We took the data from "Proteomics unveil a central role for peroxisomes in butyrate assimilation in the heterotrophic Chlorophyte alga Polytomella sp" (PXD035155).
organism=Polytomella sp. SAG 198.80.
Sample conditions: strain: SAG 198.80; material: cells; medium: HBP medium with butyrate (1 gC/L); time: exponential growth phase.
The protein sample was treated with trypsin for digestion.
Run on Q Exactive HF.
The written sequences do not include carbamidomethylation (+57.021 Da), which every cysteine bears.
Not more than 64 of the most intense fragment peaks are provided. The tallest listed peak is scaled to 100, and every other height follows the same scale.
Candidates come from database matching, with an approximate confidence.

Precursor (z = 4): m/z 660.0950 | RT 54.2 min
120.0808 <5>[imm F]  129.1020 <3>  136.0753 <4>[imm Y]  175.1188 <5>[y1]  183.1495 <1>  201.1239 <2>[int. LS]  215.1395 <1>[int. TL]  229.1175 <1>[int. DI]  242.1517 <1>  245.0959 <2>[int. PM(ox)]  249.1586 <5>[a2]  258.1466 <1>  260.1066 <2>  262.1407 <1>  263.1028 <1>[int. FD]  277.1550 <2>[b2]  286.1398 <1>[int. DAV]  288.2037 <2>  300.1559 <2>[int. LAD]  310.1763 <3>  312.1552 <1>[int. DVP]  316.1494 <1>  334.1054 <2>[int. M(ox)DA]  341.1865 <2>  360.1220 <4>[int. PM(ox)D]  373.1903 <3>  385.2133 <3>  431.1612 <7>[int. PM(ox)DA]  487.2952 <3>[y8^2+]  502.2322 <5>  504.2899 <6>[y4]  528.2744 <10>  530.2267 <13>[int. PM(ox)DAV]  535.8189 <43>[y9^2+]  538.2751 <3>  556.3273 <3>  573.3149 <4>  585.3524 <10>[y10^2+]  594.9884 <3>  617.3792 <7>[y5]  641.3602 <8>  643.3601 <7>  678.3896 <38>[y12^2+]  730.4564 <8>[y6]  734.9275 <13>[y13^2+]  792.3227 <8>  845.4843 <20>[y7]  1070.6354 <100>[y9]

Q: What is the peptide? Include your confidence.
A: IYPM(ox)DAVFDTLADVPKDILSNKR - secure

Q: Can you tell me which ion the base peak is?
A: m/z 1070.6354 is labelled y9, which refers to the last 9 residues (PKDILSNKR), charge 1+.

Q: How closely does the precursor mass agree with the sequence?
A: theoretical_mz=660.0953; error=-0.4 ppm.

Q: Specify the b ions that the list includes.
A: b2.

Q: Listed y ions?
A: y1, y4, y5, y6, y7, y8, y9, y10, y12 and y13.